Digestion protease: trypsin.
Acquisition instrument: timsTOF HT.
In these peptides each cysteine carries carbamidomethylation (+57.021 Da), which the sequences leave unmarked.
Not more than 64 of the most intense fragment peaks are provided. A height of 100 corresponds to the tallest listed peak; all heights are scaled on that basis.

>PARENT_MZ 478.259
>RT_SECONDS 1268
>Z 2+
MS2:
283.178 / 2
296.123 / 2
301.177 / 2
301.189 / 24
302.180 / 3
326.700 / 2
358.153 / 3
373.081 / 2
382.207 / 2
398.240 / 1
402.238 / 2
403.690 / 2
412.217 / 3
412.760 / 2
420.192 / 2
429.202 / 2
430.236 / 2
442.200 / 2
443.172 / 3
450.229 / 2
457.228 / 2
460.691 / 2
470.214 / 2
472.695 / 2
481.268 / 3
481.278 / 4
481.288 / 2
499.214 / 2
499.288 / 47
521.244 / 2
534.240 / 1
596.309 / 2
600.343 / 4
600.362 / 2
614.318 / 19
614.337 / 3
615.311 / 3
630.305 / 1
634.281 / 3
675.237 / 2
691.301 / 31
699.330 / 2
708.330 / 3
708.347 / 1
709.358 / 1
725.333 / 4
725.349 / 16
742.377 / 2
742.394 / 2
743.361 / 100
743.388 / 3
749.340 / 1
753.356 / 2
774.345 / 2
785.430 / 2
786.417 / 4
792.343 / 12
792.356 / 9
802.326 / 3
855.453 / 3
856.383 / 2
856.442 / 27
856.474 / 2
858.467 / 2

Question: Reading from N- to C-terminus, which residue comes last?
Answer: The residue is lysine (K).

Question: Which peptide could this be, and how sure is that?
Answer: VIEN[+0.9840]PTPGK (0.99)

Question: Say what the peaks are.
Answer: y3-H2O (283.178), y3 (301.189), y4 (402.238), b4 (457.228), y5-H2O (481.278), y5 (499.288), y6-H2O (596.309), y6 (614.318), y7-H2O (725.349), y7 (743.361), y8 (856.442)

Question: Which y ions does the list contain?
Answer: y3, y4, y5, y6, y7 and y8.

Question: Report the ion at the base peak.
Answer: The ion at m/z 743.361 is y7, corresponding to the last 7 residues (ENPTPGK), charge 1+.